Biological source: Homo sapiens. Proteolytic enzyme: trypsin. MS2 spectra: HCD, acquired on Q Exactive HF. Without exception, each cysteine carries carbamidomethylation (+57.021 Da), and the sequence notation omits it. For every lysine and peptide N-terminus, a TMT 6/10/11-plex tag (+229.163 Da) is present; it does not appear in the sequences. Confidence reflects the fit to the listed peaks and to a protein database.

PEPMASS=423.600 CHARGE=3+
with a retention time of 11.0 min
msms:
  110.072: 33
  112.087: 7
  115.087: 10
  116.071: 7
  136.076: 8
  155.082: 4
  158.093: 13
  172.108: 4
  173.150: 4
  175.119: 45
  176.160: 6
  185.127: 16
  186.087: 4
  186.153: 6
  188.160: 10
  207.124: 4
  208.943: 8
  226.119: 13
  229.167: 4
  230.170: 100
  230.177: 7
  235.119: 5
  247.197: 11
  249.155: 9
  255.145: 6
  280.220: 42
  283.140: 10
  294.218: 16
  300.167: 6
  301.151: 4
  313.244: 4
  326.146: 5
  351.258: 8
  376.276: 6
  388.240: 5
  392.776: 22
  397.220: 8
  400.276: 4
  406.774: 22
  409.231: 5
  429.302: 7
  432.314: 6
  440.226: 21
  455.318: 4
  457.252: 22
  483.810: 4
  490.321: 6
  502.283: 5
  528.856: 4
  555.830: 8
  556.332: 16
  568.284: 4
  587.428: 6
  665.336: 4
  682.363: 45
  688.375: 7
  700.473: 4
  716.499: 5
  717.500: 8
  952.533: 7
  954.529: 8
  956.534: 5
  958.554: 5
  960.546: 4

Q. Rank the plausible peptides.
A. KPQPGQR
Conf.: probable
Close rivals: n/a

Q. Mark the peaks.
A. 175.119 (y1) | 457.252 (y4) | 682.363 (y6) | 587.428 (b1) | 294.218 (b1^2) | 406.774 (b3^2) | 483.810 (b5^2) | 158.093 (y1-NH3) | 440.226 (y4-NH3) | 568.284 (y5-NH3) | 665.336 (y6-NH3) | 283.140 (int(QPG)) | 112.087 (imm. R-NH3) | 230.170 (intact tag)

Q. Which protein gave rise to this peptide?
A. Arf-GAP with coiled-coil, ANK repeat and PH domain-containing protein 2 (ACAP2, Q15057), residues 490 to 496.

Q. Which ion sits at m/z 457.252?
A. m/z 457.252 is labelled y4, which refers to the last 4 residues (PGQR), charge 1+.

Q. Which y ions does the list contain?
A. y1, y4 and y6.